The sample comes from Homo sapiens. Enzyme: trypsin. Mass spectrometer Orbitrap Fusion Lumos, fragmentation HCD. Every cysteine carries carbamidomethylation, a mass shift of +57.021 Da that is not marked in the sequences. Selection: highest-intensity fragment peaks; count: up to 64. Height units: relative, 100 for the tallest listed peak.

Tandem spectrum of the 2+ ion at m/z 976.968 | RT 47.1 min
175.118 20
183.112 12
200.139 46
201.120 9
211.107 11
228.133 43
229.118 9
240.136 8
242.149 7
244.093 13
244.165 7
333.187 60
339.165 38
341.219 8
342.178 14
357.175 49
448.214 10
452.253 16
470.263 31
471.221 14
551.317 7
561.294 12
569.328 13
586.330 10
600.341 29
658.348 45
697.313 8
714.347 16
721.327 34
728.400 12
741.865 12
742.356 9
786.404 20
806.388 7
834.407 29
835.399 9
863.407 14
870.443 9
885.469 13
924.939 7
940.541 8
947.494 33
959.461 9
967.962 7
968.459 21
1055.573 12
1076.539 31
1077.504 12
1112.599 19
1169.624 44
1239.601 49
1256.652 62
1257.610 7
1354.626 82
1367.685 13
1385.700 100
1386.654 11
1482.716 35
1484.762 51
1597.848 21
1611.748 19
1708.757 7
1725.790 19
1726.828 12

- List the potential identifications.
    NLNEKDYELLCLDGTR [very strong]

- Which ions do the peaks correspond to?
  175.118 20 y1
183.112 12 n/a
200.139 46 a2
201.120 9 n/a
211.107 11 b2-NH3
228.133 43 b2
229.118 9 internal LD
240.136 8 n/a
242.149 7 n/a
244.093 13 internal NE
244.165 7 n/a
333.187 60 y3
339.165 38 internal LNE-H2O
341.219 8 n/a
342.178 14 b3
357.175 49 internal LNE
448.214 10 y4
452.253 16 n/a
470.263 31 n/a
471.221 14 b4
551.317 7 n/a
561.294 12 y5
569.328 13 n/a
586.330 10 n/a
600.341 29 n/a
658.348 45 n/a
697.313 8 b6-NH3
714.347 16 b6
721.327 34 y6
728.400 12 n/a
741.865 12 y12^2+
742.356 9 n/a
786.404 20 n/a
806.388 7 y13^2+
834.407 29 y7
835.399 9 n/a
863.407 14 y14^2+
870.443 9 n/a
885.469 13 n/a
924.939 7 n/a
940.541 8 n/a
947.494 33 y8
959.461 9 n/a
967.962 7 parent-H2O^2+
968.459 21 parent-NH3^2+
1055.573 12 n/a
1076.539 31 y9
1077.504 12 n/a
1112.599 19 n/a
1169.624 44 n/a
1239.601 49 y10
1256.652 62 n/a
1257.610 7 n/a
1354.626 82 y11
1367.685 13 n/a
1385.700 100 n/a
1386.654 11 n/a
1482.716 35 y12
1484.762 51 n/a
1597.848 21 n/a
1611.748 19 y13
1708.757 7 y14-NH3
1725.790 19 y14
1726.828 12 n/a

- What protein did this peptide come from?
  Serotransferrin (TF, P02787), residues 572 to 587.

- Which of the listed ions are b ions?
  b2, b3, b4 and b6.

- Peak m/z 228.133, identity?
  At m/z 228.133: b2, corresponding to the first 2 residues (NL), charge 1+.